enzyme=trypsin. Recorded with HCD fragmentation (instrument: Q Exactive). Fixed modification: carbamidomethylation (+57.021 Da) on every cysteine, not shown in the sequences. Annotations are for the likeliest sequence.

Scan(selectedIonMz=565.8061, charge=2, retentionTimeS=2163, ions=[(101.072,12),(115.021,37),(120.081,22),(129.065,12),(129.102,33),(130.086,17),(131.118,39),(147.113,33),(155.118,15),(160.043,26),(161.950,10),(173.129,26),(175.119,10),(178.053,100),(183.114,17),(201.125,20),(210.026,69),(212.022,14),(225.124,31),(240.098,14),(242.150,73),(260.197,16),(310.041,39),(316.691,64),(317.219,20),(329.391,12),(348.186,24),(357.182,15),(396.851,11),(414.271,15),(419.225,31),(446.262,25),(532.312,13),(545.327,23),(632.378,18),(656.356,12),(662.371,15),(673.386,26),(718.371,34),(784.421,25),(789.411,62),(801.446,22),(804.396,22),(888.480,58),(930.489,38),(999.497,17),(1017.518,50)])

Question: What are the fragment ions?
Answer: 147.113 = y1+, 260.197 = y2+, 317.219 = y3+, 446.262 = y4+, 545.327 = y5+, 673.386 = y6+, 801.446 = y7+, 930.489 = y8+, 1017.518 = y9+, 201.125 = b2+, 129.102 = y1-H2O+, 130.086 = y1-NH3+, 656.356 = y6-NH3+, 784.421 = y7-NH3+, 183.114 = b2-H2O+, 173.129 = a2+, 101.072 = immonium Q

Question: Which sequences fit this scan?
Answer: LSEQQVEGLK
Reliability: 0.99